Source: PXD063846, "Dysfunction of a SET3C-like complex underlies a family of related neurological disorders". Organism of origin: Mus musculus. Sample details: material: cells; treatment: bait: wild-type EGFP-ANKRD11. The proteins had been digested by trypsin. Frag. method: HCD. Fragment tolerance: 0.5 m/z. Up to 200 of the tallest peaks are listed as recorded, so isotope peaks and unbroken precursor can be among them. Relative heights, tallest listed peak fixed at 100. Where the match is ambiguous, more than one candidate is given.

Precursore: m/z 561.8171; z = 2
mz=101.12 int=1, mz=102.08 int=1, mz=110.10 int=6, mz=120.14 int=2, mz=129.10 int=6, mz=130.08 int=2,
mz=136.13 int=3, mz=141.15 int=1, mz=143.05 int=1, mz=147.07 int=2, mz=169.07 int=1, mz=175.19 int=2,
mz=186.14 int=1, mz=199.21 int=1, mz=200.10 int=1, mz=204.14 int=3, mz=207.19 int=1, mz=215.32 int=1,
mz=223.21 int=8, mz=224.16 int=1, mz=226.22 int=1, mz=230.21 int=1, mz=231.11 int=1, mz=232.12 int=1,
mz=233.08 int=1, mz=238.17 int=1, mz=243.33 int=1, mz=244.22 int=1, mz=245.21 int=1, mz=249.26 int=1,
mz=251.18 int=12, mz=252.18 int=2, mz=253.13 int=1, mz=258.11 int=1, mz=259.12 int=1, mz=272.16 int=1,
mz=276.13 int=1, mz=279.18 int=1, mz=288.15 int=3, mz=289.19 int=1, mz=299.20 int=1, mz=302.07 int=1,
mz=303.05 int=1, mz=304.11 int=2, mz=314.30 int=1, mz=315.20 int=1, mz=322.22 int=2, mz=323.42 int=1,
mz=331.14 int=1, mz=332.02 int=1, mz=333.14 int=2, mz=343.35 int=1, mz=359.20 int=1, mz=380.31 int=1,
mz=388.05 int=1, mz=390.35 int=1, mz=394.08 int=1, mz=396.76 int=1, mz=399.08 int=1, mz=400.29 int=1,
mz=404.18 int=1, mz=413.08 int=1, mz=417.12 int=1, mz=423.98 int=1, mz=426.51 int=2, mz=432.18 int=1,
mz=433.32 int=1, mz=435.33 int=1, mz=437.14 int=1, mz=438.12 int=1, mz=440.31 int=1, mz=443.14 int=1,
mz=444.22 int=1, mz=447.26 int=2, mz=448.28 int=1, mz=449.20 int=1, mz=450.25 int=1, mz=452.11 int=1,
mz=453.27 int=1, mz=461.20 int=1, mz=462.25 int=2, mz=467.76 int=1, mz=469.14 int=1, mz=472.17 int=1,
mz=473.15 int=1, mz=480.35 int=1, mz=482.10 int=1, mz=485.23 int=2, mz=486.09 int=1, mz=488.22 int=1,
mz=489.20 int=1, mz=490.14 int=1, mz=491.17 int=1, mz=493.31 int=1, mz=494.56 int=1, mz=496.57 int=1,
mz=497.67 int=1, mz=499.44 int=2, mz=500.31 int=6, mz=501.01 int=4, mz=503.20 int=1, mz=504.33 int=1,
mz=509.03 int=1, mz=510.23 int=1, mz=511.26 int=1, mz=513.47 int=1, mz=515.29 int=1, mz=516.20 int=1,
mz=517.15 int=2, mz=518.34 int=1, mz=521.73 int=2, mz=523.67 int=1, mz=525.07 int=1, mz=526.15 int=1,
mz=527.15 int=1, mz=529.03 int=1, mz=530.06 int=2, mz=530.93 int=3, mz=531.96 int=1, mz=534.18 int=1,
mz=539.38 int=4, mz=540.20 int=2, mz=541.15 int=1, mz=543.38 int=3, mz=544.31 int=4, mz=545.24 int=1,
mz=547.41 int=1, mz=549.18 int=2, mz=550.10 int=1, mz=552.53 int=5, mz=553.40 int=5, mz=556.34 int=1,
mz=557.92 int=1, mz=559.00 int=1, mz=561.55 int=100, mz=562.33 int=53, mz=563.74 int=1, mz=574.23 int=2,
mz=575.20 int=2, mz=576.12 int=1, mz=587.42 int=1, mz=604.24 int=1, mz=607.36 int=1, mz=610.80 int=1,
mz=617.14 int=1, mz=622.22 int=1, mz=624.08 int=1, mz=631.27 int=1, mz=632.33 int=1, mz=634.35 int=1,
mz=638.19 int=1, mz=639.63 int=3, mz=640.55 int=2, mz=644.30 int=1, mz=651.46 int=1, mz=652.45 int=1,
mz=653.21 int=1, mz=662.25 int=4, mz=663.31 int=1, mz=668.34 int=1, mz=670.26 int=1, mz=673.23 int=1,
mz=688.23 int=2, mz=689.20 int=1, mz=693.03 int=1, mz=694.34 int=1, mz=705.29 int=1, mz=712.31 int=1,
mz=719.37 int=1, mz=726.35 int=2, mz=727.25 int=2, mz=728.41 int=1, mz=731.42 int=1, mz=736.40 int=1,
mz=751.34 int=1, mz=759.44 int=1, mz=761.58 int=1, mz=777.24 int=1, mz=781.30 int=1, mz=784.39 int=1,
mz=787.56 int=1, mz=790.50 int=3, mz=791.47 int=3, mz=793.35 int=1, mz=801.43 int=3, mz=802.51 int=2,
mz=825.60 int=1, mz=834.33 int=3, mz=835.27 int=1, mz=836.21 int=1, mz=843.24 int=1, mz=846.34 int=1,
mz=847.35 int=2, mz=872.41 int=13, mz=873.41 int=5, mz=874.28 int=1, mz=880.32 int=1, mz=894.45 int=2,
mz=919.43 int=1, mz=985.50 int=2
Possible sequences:
#1 HLALNLQE[Carbamidomethyl]K, probability 0.75
Fragment annotation: 872.41 is y7 | 251.18 is b2 | 223.21 is a2 | 129.10 is y1-H2O | 552.53 is prec-H2O++ | 873.41 is y7 M+1 | 662.25 is b6 | 801.43 is y6 | 790.50 is b7 | 688.23 is y5 | 333.14 is y2 | 304.11 is b3-H2O | 322.22 is b3 | 549.18 is b5 | 985.50 is y8 | 147.07 is y1 | 574.23 is y4 | 802.51 is y6 M+1 | 435.33 is b4 | 663.31 is b6 M+1 | 461.20 is y3 | 689.20 is y5 M+1 | 550.10 is b5 M+1 | 556.34 is y4-H2O